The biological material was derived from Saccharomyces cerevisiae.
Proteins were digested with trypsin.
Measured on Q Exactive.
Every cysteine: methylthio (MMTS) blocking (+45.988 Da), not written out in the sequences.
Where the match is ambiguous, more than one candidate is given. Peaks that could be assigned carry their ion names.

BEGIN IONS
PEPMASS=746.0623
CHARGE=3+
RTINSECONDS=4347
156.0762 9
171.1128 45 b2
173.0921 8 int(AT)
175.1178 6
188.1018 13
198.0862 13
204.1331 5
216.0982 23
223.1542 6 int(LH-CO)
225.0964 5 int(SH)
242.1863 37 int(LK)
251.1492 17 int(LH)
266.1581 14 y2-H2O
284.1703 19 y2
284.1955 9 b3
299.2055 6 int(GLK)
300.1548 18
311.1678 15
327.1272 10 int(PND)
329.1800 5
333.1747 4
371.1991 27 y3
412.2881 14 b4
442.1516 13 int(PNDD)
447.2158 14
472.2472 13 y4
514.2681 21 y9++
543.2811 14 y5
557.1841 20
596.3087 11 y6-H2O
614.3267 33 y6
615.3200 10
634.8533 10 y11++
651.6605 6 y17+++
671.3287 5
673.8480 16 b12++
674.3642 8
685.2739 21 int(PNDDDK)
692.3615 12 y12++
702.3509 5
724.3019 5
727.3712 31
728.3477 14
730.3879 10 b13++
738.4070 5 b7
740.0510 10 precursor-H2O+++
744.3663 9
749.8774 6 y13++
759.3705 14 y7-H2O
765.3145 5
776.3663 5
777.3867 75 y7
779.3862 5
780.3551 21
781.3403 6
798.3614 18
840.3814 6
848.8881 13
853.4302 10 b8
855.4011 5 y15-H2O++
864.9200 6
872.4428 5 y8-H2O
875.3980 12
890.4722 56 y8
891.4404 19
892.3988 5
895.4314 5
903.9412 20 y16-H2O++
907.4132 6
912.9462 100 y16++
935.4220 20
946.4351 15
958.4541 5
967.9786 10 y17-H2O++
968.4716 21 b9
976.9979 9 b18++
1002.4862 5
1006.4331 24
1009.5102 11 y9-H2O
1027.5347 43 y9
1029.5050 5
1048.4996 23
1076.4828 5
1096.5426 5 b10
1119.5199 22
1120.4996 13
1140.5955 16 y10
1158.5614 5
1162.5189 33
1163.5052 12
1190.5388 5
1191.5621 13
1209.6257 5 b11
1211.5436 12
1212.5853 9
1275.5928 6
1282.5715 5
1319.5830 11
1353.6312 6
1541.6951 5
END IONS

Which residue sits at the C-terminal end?
Residue: lysine (K).

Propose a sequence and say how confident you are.
IGLKPNDDDKLHLYAATSHK
Certainty: secure